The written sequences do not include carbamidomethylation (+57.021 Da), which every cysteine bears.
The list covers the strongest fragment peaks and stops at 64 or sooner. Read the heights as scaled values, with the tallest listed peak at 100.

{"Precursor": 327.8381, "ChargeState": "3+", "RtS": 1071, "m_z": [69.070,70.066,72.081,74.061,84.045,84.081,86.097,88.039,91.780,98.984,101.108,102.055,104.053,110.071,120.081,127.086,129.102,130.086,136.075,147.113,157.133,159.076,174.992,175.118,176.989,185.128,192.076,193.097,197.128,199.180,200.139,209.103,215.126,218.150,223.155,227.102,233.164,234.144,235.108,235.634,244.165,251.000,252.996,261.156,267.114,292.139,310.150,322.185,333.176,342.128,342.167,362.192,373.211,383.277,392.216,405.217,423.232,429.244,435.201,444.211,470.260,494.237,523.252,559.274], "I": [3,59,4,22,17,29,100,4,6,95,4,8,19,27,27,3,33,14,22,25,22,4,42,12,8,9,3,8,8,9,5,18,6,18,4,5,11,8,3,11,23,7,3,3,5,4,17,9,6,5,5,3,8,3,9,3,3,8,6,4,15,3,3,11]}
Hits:
* TAHIPEDAK 0.99
Modifications: none
Elemental formula: C42H68N12O15
Monoisotopic mass: 980.4927 Da
Cleavages seen: 6 of 8
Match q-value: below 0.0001
Taxon: Mus musculus
Matched peaks: [(147.113, "y1"), (74.061, "y1 2+"), (218.150, "y2"), (333.176, "y3"), (559.274, "y5"), (405.217, "y7 2+"), (310.150, "b3"), (423.232, "b4"), (129.102, "y1-H2O"), (130.086, "y1-NH3"), (200.139, "y2-H2O"), (444.211, "y4-H2O"), (292.139, "b3-H2O"), (322.185, "internal AHI"), (342.128, "internal PED"), (70.066, "imm(P)"), (84.045, "imm(E-H2O)"), (84.081, "imm(K-NH3)"), (86.097, "imm(L/I)"), (88.039, "imm(D)"), (101.108, "imm(K)"), (102.055, "imm(E)"), (110.071, "imm(H)")]

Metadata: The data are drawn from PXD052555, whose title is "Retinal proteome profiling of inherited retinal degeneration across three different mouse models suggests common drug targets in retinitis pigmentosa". Sample organism: Mus musculus. Frozen retinas ground in liquid nitrogen, lysed in SDC buffer, reduced with TCEP, alkylated with chloroacetamide, digested with Lys-C and trypsin, desalted on C18; label-free DDA LC-MS/MS on Q Exactive, MaxQuant/MaxLFQ quantification. Sample conditions: material: retina; genotype: Pde6b rd10 homozygous; health: retinitis pigmentosa model; time: postnatal day 38; setting: dark rearing to postnatal day 28, then cyclic light rearing for 9 days; sex: male. Protease used: trypsin. Instrument: Q Exactive (fragmentation by HCD).